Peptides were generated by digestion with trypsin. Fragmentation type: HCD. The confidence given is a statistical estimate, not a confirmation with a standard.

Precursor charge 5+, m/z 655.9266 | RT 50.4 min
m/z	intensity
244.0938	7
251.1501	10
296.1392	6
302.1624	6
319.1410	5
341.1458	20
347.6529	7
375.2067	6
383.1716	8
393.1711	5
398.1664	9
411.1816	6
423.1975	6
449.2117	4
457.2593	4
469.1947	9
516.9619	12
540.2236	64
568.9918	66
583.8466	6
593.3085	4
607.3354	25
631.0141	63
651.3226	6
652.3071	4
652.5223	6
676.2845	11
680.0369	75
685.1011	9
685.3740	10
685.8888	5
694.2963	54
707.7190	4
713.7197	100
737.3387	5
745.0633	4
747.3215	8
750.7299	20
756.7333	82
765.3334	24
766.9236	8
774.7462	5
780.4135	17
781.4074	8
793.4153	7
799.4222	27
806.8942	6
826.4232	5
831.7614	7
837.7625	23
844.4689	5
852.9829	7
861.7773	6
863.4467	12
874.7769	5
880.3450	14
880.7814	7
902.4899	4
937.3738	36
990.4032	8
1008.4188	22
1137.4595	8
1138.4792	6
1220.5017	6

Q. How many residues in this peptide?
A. Its length is 30 residues.

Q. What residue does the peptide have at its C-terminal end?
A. Arginine (R)

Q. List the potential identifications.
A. HLC(+57.02)EPGADGAETFADGVPREGLSRQHVLTR
Conf.: near certain

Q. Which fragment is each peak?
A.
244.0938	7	int GAD
251.1501	10	b2+
296.1392	6	unassigned
302.1624	6	unassigned
319.1410	5	b5++
341.1458	20	int PGAD
347.6529	7	b6++
375.2067	6	unassigned
383.1716	8	b7++
393.1711	5	b3-H2O+
398.1664	9	int PGADG
411.1816	6	b3+
423.1975	6	unassigned
449.2117	4	unassigned
457.2593	4	unassigned
469.1947	9	b9++
516.9619	12	y13+++
540.2236	64	b4+
568.9918	66	y15+++
583.8466	6	y10++
593.3085	4	unassigned
607.3354	25	y16+++
631.0141	63	y17+++
651.3226	6	unassigned
652.3071	4	unassigned
652.5223	6	p-NH3^5
676.2845	11	b6-H2O+
680.0369	75	y18+++
685.1011	9	unassigned
685.3740	10	unassigned
685.8888	5	unassigned
694.2963	54	b6+
707.7190	4	unassigned
713.7197	100	y19+++
737.3387	5	a7+
745.0633	4	unassigned
747.3215	8	b7-H2O+
750.7299	20	unassigned
756.7333	82	y20+++
765.3334	24	b7+
766.9236	8	unassigned
774.7462	5	unassigned
780.4135	17	y21+++
781.4074	8	unassigned
793.4153	7	unassigned
799.4222	27	y22+++
806.8942	6	unassigned
826.4232	5	unassigned
831.7614	7	unassigned
837.7625	23	y23+++
844.4689	5	y15-NH3++
852.9829	7	y15++
861.7773	6	unassigned
863.4467	12	unassigned
874.7769	5	unassigned
880.3450	14	unassigned
880.7814	7	unassigned
902.4899	4	unassigned
937.3738	36	b9+
990.4032	8	b10-H2O+
1008.4188	22	b10+
1137.4595	8	b11+
1138.4792	6	unassigned
1220.5017	6	b12-H2O+

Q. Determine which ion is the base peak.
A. Ion: y19+++. m/z: 713.7197. Corresponds to the last 19 residues (TFADGVPREGLSRQHVLTR), charge 3+.

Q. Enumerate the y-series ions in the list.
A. y10, y13, y15, y16, y17, y18, y19, y20, y21, y22 and y23.

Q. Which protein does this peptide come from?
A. Chromodomain-helicase-DNA-binding protein 5 (CHD5, Q8TDI0), residues 1474 to 1503 (shared; other genes: 1).